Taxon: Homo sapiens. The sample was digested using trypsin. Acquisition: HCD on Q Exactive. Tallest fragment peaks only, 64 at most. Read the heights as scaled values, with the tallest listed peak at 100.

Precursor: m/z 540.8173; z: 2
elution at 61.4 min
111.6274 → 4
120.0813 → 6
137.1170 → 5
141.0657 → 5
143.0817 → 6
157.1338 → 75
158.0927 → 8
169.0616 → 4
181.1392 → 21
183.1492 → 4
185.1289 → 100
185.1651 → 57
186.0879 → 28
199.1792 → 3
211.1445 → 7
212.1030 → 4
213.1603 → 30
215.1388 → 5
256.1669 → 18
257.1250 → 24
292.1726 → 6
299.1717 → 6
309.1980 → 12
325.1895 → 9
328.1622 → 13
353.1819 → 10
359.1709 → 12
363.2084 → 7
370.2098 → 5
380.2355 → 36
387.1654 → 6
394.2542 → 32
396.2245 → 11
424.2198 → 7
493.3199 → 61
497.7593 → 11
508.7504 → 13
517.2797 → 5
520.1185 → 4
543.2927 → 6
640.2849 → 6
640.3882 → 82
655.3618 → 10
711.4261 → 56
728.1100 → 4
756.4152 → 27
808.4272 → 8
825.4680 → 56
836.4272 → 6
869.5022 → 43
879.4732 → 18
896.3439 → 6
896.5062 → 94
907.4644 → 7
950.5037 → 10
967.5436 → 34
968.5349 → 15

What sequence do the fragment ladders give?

The precursor ion at m/z 540.8173 carries charge 2+, so its neutral mass is 1079.620 Da.

y series, C-terminal residue first, counted from water plus a proton (19.018):
y1 181.1392: +162.1214 = R(+6.02)
y2 309.1980: +128.0588 = Q
y3 380.2355: +71.0375 = A
y4 493.3199: +113.0844 = L/I
y5 640.3882: +147.0683 = F
y6 711.4261: +71.0379 = A
y7 825.4680: +114.0419 = N
y8 896.5062: +71.0382 = A
y9 967.5436: +71.0374 = A
Last y -> MH+ (whole peptide): 113.08 = L/I

With a proton (1.007) as the starting point, the b ladder from the N-terminus reads:
b2 185.1289: +184.1216 = a gap consistent with A + L/I
b3 256.1669: +71.0380 = A
b4 370.2098: +114.0429 = N

The peptide that matches is LAANAFLAQR(+6), with a calculated mass of 1079.618 Da. Caveat: nothing in these steps tells L from I.

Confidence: 0.99
Peak assignments: 120.0813 -> immonium F, 143.0817 -> internal AA, 157.1338 -> a2, 158.0927 -> internal AN-CO, 181.1392 -> y1, 185.1289 -> b2, 186.0879 -> internal AN, 256.1669 -> b3, 257.1250 -> internal AAN, 292.1726 -> y2-NH3, 309.1980 -> y2, 328.1622 -> internal AANA, 353.1819 -> b4-NH3, 363.2084 -> y3-NH3, 370.2098 -> b4, 380.2355 -> y3, 424.2198 -> b5-NH3, 493.3199 -> y4, 640.3882 -> y5, 711.4261 -> y6, 825.4680 -> y7, 879.4732 -> y8-NH3, 896.5062 -> y8, 967.5436 -> y9